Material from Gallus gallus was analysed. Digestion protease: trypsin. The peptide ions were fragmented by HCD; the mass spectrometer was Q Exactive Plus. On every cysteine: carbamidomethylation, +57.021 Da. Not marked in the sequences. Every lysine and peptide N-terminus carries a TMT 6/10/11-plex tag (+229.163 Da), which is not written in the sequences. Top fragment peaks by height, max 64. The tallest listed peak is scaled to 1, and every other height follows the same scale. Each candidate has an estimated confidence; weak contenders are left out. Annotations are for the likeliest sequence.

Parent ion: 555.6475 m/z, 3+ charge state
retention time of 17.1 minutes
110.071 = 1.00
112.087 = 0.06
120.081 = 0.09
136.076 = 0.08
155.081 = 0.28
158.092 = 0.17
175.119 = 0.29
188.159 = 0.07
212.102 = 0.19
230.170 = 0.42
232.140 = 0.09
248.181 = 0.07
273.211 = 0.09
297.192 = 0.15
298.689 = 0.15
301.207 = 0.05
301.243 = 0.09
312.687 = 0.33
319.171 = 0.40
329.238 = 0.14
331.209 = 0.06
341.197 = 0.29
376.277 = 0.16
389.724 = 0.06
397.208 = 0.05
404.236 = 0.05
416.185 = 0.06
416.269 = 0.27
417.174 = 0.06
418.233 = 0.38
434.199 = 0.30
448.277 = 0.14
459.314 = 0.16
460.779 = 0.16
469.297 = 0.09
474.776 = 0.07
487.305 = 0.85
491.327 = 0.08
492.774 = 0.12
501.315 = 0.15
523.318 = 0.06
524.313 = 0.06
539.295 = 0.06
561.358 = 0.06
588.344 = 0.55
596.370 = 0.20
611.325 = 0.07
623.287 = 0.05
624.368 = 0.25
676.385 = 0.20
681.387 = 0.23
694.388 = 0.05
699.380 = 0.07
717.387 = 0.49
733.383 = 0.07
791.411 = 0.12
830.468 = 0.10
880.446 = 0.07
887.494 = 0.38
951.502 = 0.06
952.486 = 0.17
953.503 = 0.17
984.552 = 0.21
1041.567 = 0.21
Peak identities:
175.119  y1+ +R
232.140  y2+ +G
331.209  y3+ +V
501.315  y5+ +GL
588.344  y6+ +S
717.387  y7+ +E
830.468  y8+ +L
887.494  y9+ +G
984.552  y10+ +P
492.774  y10++
1041.567  y11+ +G
329.238  b1+ +V
416.269  b2+ +S
487.305  b3+ +A
624.368  b4+ +H
312.687  b4++
681.387  b5+ +G
341.197  b5++
389.724  b6++ +P
418.233  b7++ +G
474.776  b8++ +L
539.295  b9++ +E
611.325  b11++ +SG
158.092  y1-NH3+
699.380  y7-H2O+
469.297  b3-H2O+
301.243  a1+
459.314  a3+
596.370  a4+
155.081  internal-GP
212.102  internal-GPG
397.208  internal-PGLE
110.071  immonium H
112.087  immonium R-NH3
230.170  cleaved tag
Leading candidate: VSAHGPGLESGLVGR (99%)
Chemical formula: C69[13C]4H122N21[15N]O22
Calculated monoisotopic mass: 1663.9209 Da
Share of listed intensity explained: 72%
Backbone bonds with an ion: 14 of 14
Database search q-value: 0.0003
Taxon: Gallus gallus
Precursor neutral mass: 1663.921 Da